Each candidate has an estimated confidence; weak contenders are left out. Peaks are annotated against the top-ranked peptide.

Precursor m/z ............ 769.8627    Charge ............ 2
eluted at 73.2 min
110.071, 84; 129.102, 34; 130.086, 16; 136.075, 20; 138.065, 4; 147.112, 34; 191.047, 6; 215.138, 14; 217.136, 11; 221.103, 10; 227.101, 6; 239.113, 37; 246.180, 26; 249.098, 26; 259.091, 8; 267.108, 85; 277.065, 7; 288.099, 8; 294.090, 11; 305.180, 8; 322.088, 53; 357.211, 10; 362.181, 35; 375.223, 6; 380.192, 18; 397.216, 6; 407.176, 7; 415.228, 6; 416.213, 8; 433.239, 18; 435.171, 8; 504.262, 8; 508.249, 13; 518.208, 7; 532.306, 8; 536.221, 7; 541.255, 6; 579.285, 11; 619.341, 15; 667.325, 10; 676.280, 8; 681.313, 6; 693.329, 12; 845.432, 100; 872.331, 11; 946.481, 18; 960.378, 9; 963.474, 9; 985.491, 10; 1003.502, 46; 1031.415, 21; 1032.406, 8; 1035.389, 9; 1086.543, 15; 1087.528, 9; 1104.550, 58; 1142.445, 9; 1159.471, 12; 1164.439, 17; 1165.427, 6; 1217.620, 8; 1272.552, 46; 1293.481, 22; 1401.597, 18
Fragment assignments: y8 = 845.43 | y11 = 1104.55 | b3 = 322.09 | y10 = 1003.50 | y1 = 147.11 | y1-H2O = 129.10 | y4 = 433.24 | y9 = 946.48 | y1-NH3 = 130.09 | y6 = 619.34 | y11-H2O = 1086.54 | a3 = 294.09 | y10-H2O = 985.49 | y11-NH3 = 1087.53 | y3 = 305.18 | y5 = 532.31 | b7-H2O = 676.28 | b4 = 435.17 | y4-NH3 = 416.21 | a4 = 407.18 | b5-H2O = 518.21 | b5 = 536.22 | b2 = 191.05 | y4-H2O = 415.23
Top candidate: SCMLTGTPESVQSAK
Confidence: confident
Mods: none | Elemental formula: C62H107N17O24S2 | Monoisotopic mass: 1537.7116 Da | Precursor mass error: -0.5 ppm | Measured neutral mass: 1537.711 Da

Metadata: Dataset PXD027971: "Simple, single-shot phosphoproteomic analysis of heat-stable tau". Species in the dataset: Macaca mulatta and Rattus norvegicus. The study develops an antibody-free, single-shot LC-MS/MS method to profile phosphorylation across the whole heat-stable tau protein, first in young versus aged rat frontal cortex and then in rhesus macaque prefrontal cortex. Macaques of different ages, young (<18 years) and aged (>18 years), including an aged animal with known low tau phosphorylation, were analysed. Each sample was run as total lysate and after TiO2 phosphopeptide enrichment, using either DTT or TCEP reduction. Recorded for this sample: material: dorsolateral prefrontal cortex; time: 25.3 years of age; age group: aged; extract: heat-stable fraction, total lysate (unenriched). The proteins had been digested by trypsin. Spectra from Q Exactive.